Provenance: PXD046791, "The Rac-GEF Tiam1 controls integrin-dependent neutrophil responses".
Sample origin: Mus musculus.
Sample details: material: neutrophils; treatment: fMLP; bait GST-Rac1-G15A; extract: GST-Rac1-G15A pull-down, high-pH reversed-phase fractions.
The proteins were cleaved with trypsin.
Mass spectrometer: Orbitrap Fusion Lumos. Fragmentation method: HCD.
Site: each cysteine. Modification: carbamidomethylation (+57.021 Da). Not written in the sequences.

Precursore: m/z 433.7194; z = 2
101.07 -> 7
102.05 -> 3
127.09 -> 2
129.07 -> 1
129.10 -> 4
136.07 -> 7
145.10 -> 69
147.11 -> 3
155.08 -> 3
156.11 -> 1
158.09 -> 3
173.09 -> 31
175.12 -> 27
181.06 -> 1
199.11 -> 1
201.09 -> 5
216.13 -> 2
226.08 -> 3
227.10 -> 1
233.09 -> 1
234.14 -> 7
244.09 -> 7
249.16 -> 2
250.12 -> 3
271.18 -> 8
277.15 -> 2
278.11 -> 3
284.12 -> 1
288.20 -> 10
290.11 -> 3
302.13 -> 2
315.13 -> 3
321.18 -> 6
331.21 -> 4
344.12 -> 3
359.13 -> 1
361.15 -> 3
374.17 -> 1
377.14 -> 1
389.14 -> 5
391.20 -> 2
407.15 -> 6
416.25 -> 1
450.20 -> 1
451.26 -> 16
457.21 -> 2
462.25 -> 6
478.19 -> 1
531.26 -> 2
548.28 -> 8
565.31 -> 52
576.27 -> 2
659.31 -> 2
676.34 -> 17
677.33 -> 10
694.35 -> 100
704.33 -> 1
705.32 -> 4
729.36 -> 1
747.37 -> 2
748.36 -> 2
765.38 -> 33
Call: TAENYLR (99%)
Mods: none
Molecular formula: C37H59N11O13
Error: -5.9 ppm
Cleavages seen: 6 of 6
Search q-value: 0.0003
Source protein: Neutrophil collagenase (Mmp8, O70138)
Taxon: Mus musculus
Measured neutral mass: 865.424 Da
What each peak is:
102.05: imm. E
136.07: imm. Y
145.10: a2
155.08: b2-H2O
158.09: y1-NH3
173.09: b2
175.12: y1
201.09: AE internal
226.08: EN-H2O internal
244.09: EN internal
249.16: YL-CO internal
250.12: NY-CO internal
271.18: y2-NH3
277.15: YL internal
278.11: NY internal
284.12: b3-H2O
288.20: y2
302.13: b3
315.13: AEN internal
389.14: ENY-H2O internal
391.20: NYL internal
407.15: ENY internal
451.26: y3
478.19: AENY internal
548.28: y4-NH3
565.31: y4
676.34: y5-H2O
677.33: y5-NH3
694.35: y5
747.37: y6-H2O
748.36: y6-NH3
765.38: y6